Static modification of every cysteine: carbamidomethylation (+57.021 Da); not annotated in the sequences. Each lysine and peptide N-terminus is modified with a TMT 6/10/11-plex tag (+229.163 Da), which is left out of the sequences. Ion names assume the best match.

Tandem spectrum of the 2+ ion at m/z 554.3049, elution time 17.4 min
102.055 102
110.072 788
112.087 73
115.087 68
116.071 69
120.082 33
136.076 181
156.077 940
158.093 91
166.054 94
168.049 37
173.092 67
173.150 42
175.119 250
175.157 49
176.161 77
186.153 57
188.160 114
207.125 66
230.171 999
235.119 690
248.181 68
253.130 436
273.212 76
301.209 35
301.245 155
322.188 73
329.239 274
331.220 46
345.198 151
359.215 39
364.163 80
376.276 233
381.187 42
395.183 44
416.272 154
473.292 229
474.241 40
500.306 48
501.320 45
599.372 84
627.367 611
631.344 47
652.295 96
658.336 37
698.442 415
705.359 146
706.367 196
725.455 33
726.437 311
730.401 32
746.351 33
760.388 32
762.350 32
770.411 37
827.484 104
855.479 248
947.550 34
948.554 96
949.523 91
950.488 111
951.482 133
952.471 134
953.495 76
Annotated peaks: 156.077 (y1 +H), 253.130 (y2 +P), 329.239 (b1 +V), 416.272 (b2 +S), 473.292 (b3 +G), 627.367 (b5 +PG), 726.437 (b6 +V), 855.479 (b7 +E), 235.119 (y2-18), 364.163 (y3-18), 381.187 (y8-18^2+), 301.245 (a1), 599.372 (a5), 698.442 (a6), 827.484 (a7), 102.055 (imm E), 110.072 (imm H), 230.171 (intact tag)
ID: VSGPGVEPH
Certainty: 99%
Molecular formula: C46[13C]4H79N12[15N]O15
Calculated mass: 1106.5923 Da
Share of listed intensity explained: 65%
Bond coverage: 7 of 8
From protein: Filamin-C (FLNC, Q14315)
Position in protein: 1255-1263
Organism: Homo sapiens
Precursor neutral mass: 1106.595 Da

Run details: Species of origin: Homo sapiens. The sample: run type: fraction series; material: synovial tissue; mixed groups: rheumatoid arthritis pools and osteoarthritis pools; extract: high pH reversed-phase peptide fraction. For digestion, trypsin was used. MS2 spectra: HCD, acquired on Q Exactive.